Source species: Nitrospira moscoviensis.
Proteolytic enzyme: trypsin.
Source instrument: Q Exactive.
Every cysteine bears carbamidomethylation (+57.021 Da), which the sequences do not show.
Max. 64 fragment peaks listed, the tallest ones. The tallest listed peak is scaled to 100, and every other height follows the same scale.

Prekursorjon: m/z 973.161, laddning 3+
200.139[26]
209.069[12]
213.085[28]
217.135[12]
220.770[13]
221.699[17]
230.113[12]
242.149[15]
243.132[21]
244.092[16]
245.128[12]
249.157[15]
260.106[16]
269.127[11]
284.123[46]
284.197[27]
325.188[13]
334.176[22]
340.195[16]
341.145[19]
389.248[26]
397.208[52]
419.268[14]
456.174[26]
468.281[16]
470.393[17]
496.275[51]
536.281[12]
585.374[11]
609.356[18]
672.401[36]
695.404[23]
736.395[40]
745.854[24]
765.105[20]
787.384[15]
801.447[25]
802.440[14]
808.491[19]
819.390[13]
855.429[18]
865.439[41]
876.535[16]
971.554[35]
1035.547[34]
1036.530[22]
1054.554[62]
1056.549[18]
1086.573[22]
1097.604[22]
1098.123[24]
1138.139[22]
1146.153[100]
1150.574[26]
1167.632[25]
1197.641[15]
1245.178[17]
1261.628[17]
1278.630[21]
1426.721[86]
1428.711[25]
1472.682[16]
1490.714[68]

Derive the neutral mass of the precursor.
Neutral mass: 2916.461 Da; formula: (m/z − 1.00728) × 3.

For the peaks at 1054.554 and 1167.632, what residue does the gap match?
The observed gap, 113.078, agrees with the residue mass of leucine or isoleucine (L/I), 113.084.

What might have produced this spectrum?
1. AKPADLVIMDILM(+15.99)PDQDGLESIM(+15.99)TLR | 0.99

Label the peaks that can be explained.
y13	1490.71
b10	1054.55
int(PADL)	397.21
int(PADLV)	496.28
int(PAD)	284.12
y7	865.44
y6	736.40
y6-CH4SO	672.40
y9-CH4SO	971.55
y9	1035.55
y10	1150.57
y3	389.25
b2	200.14
b11	1167.63
y7-CH4SO	801.45
y13++	745.85
b7	695.40
y10-CH4SO	1086.57
b10-H2O	1036.53
y11	1278.63
int(PDQ)	341.15
b8	808.49
int(PADLVI)	609.36
y13-H2O	1472.68
y14++	819.39
y5++	325.19
y4	536.28

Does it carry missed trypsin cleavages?
None were missed.

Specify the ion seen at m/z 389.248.
m/z 389.248, ion y3, the last 3 residues (TLR), charge 1+.

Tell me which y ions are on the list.
y3, y4, y5, y6, y7, y9, y10, y11, y13 and y14.

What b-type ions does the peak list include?
b2, b7, b8, b10 and b11.